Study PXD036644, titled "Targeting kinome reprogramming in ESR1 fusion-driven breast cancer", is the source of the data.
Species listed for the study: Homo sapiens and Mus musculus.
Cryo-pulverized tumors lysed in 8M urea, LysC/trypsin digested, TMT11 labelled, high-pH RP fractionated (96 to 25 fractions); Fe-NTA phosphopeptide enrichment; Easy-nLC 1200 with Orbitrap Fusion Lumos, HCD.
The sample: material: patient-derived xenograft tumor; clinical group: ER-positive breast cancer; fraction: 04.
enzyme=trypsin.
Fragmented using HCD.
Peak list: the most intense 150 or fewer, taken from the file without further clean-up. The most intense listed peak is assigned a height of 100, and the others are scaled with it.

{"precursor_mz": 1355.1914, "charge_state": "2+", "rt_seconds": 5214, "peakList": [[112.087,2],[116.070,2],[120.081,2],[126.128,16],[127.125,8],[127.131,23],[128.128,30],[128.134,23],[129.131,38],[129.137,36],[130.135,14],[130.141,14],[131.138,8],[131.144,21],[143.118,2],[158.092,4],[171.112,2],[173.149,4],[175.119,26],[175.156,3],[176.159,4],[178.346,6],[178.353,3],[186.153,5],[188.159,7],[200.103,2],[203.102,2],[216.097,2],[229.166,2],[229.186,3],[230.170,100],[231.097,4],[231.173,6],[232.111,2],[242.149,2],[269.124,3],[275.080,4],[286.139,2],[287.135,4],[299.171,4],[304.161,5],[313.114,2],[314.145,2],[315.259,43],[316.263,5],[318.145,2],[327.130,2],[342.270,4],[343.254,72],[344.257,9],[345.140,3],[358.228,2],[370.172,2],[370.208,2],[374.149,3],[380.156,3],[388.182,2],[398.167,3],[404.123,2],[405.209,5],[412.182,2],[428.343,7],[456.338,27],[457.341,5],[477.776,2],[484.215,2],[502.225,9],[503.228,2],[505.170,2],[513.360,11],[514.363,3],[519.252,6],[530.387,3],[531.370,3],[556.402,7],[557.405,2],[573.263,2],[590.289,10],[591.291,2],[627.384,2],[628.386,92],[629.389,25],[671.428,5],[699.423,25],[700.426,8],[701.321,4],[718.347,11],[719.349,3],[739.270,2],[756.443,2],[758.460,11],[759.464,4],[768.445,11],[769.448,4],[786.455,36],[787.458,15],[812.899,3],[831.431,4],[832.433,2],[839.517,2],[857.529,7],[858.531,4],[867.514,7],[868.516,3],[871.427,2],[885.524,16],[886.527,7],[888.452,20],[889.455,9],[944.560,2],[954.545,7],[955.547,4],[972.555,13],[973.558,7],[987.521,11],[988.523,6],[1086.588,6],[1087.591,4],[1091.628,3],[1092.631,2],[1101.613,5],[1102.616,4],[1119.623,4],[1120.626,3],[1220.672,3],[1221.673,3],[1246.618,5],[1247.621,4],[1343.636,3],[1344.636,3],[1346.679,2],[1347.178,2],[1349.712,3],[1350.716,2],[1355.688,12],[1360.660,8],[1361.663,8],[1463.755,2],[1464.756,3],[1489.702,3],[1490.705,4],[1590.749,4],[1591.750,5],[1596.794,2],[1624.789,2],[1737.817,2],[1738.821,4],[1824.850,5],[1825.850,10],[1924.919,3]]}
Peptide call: [+229.1629]-LLGDASVSFTENC[+57.0215]VVGIQANTER (prob. 0.99)
PTMs: a TMT 6/10/11-plex tag on the N-terminus and carbamidomethylation on C13 | Elemental formula: C112[13C]4H190N31[15N]O40S | Calculated monoisotopic mass: 2708.3642 Da | Bonds covered: 22 of 22 | Protein: Fumarate hydratase, mitochondrial (FH, P07954) | Protein positions: 422-444 | Taxon: Homo sapiens | Measured neutral mass: 2708.368 Da | Order taken from the database: none
Identified fragments:
230.170  cleaved tag
628.386  b4
343.254  b1
315.259  a1
129.131  tag reporter
786.455  b6
129.137  tag reporter
128.128  tag reporter
456.338  b2
175.119  y1
699.423  b5
629.389  b4 13C
127.131  tag reporter
128.134  tag reporter
131.144  tag reporter
888.452  y8
885.524  b7
126.128  tag reporter
787.458  b6 13C
130.141  tag reporter
130.135  tag reporter
972.555  b8
513.360  b3
758.460  a6
987.521  y9
718.347  y6
768.445  b6-H2O
1825.850  y16 13C
590.289  y5
344.257  b1 13C
889.455  y8 13C
502.225  y4-NH3
127.125  tag reporter
131.138  tag reporter
1360.660  y12
700.426  b5 13C
1361.663  y12 13C
886.527  b7 13C
857.529  a7
973.558  b8 13C
954.545  b8-H2O
428.343  a2
867.514  b7-H2O
231.173  cleaved tag 13C
988.523  y9 13C
519.252  y4
1086.588  y10
316.263  a1 13C
1591.750  y14 13C
1101.613  b9-H2O
457.341  b2 13C
1246.618  y11
1824.850  y16
304.161  y2
405.209  y3
671.428  a5
158.092  y1-NH3
1247.621  y11 13C
759.464  a6 13C
1119.623  b9
769.448  b6-H2O 13C
1738.821  y15 13C
1087.591  y10 13C
701.321  y6-NH3
299.171  GIQ internal
287.135  y2-NH3
831.431  y7
275.080  NC[+57.0215] internal
231.097  TE internal
955.547  b8-H2O 13C
858.531  a7 13C
1590.749  y14
1490.705  y13 13C
1102.616  b9-H2O 13C
1120.626  b9 13C
1489.702  y13
1343.636  y12-NH3
868.516  b7-H2O 13C
719.349  y6 13C
374.149  NC[+57.0215]V internal
1344.636  y12-NH3 13C
345.140  TEN internal
1221.673  b10 13C
1091.628  a9
1464.756  b12 13C
1220.672  b10
514.363  b3 13C
1349.712  b11
286.139  LGD internal
216.097  NT internal
388.182  y3-NH3
1463.755  b12
871.427  y8-NH3
370.208  GIQA internal
1737.817  y15
1350.716  b11 13C
171.112  LG internal
120.081  immonium F
573.263  y5-NH3
591.291  y5 13C
1092.631  a9 13C
944.560  a8
203.102  TE-CO internal
200.103  QA internal
505.170  TENC[+57.0215] internal
1346.679  parent-NH3^2+
143.118  LG-CO internal
112.087  immonium R-NH3
242.149  IQ internal
314.145  QAN internal
832.433  y7 13C
327.130  TEN-H2O internal
404.123  ENC[+57.0215] internal
503.228  y4-NH3 13C
1347.178  parent-NH3^2+ 13C